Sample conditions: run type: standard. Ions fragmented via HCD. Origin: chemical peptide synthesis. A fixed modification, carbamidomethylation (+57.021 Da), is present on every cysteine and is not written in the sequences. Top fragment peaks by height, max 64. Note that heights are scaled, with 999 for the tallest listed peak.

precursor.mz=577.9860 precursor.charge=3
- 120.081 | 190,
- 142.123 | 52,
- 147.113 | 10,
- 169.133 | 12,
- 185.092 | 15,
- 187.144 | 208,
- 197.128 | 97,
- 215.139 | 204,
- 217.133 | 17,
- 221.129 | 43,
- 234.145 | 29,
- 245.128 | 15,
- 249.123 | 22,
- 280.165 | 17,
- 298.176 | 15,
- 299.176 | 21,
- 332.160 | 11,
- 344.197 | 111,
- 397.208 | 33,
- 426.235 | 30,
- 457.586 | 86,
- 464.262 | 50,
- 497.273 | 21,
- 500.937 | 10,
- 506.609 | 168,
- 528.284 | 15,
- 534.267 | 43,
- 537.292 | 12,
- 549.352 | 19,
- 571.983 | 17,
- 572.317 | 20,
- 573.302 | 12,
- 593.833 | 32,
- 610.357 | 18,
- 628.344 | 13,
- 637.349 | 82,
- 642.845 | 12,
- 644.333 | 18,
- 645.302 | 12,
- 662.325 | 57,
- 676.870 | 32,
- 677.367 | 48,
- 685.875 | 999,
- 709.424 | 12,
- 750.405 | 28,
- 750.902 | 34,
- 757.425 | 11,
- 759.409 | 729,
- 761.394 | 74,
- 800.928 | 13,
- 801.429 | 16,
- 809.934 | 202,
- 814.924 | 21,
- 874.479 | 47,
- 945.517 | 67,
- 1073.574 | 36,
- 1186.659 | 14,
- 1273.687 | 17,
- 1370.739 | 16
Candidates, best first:
1. ITFPSLQALVQHYSK (0.99)
PTMs: none
Elemental formula: C81H126N20O22
Monoisotopic mass: 1730.9356 Da
Bond coverage: 14 of 14
Measured neutral mass: 1730.936 Da
Order not shown by the fragments: none
Peak identities:
| m/z | ion |
|---|---|
| 120.081 | immonium F |
| 147.113 | y1 |
| 185.092 | internal-PS |
| 187.144 | a2 |
| 197.128 | b2-18 |
| 215.139 | b2 |
| 217.133 | internal-FP-28 |
| 221.129 | internal-TF-28 |
| 234.145 | y2 |
| 245.128 | internal-FP |
| 249.123 | internal-TF |
| 280.165 | internal-PSL-18 |
| 298.176 | internal-PSL |
| 332.160 | internal-FPS |
| 344.197 | b3-18 |
| 397.208 | y3 |
| 426.235 | internal-PSLQ |
| 457.586 | y12^3+ |
| 497.273 | internal-PSLQA |
| 506.609 | y13^3+ |
| 528.284 | b5-18 |
| 534.267 | y4 |
| 537.292 | y9^2+ |
| 571.983 | precursor-18^3+ |
| 572.317 | precursor-18^3+ 13C |
| 593.833 | y10^2+ |
| 610.357 | internal-PSLQAL |
| 628.344 | y11-18^2+ |
| 637.349 | y11^2+ |
| 645.302 | y5-17 |
| 662.325 | y5 |
| 676.870 | y12-18^2+ |
| 677.367 | y12-17^2+ |
| 685.875 | y12^2+ |
| 750.405 | y13-18^2+ |
| 750.902 | y13-17^2+ |
| 759.409 | y13^2+ |
| 761.394 | y6 |
| 800.928 | y14-18^2+ |
| 801.429 | y14-18^2+ 13C |
| 809.934 | y14^2+ |
| 874.479 | y7 |
| 945.517 | y8 |
| 1073.574 | y9 |
| 1186.659 | y10 |
| 1273.687 | y11 |
| 1370.739 | y12 |